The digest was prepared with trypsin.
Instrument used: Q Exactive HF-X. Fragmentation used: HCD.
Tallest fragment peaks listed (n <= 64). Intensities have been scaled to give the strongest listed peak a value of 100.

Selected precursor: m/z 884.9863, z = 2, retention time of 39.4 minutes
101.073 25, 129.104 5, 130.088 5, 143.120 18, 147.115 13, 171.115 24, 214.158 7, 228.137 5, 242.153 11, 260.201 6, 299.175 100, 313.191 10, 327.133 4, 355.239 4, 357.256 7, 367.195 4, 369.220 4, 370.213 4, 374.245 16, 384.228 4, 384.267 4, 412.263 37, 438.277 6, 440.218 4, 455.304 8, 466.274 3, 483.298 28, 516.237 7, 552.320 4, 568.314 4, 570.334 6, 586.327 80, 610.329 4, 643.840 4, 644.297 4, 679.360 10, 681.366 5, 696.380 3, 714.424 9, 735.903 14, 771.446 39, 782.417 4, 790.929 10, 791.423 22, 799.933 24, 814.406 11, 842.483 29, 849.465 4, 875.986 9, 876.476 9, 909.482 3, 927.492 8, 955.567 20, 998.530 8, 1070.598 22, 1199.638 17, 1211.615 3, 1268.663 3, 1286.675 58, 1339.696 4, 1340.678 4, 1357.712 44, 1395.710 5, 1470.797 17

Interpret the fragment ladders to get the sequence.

A precursor at m/z 884.9863 with charge 2+ means a neutral mass of 1767.958 Da.

y series | from C-terminus | start H2O + H+ (19.018):
y1 147.115: +128.097 = K
y2 260.201: +113.086 = L/I
y3 374.245: +114.044 = N
y5 586.327: +212.082 = a gap, perhaps D + P
y6 714.424: +128.097 = K
y7 771.446: +57.022 = G
y8 842.483: +71.037 = A
y9 955.567: +113.084 = L/I
y10 1070.598: +115.031 = D
y11 1199.638: +129.040 = E
y12 1286.675: +87.037 = S
y13 1357.712: +71.037 = A
y14 1470.797: +113.085 = L/I
From the end of the y ladder to the whole peptide (MH+): 298.17 = a gap of unknown composition

b series read N-terminus first; origin at a proton (1.007):
b2 171.115: +170.108 = a gap, perhaps A + V, or G + L/I
b3 299.175: +128.060 = Q
b4 412.263: +113.088 = L/I
b5 483.298: +71.035 = A
b6 570.334: +87.036 = S
b8 814.406: +244.072 = a gap, perhaps D + E, or M(+15.99) + P
b9 927.492: +113.086 = L/I
b10 998.530: +71.038 = A

Putting the steps together: <170.108>QLASEDLAGK<212.082>NLK. This is not a full sequence. L stands for leucine or isoleucine, which have the same mass.

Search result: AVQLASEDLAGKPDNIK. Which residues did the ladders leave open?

AV accounts for the 170.108 gap (calc. 170.106).
PD accounts for the 212.082 gap (calc. 212.080).
The whole peptide comes to 1767.937 Da, against 1767.958 measured.

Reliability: 99%
Marked peaks:
299.175,b3
586.327,y5
1286.675,y12
1357.712,y13
771.446,y7
412.263,b4
842.483,y8
483.298,b5
101.073,imm(Q)
171.115,b2
799.933,y15++
791.423,y15-NH3++
1070.598,y10
955.567,y9
143.120,a2
1470.797,y14
1199.638,y11
374.245,y3
735.903,y14++
147.115,y1
814.406,b8
242.153,int(QL)
313.191,int(QLA)
790.929,y15-H2O++
679.360,y13++
875.986,prec-H2O++
876.476,prec-NH3++
714.424,y6
927.492,b9
998.530,b10
455.304,a5
214.158,int(QL-CO)
260.201,y2
570.334,b6
129.104,y1-H2O
228.137,int(VQ)
681.366,b7-H2O
130.088,y1-NH3
440.218,int(PDNI)
552.320,b6-H2O
327.133,int(PDN)
849.465,y16++
1339.696,y13-H2O
384.267,a4
568.314,y5-H2O
643.840,y12++
1340.678,y13-NH3
1268.663,y12-H2O
466.274,b5-NH3
909.482,b9-H2O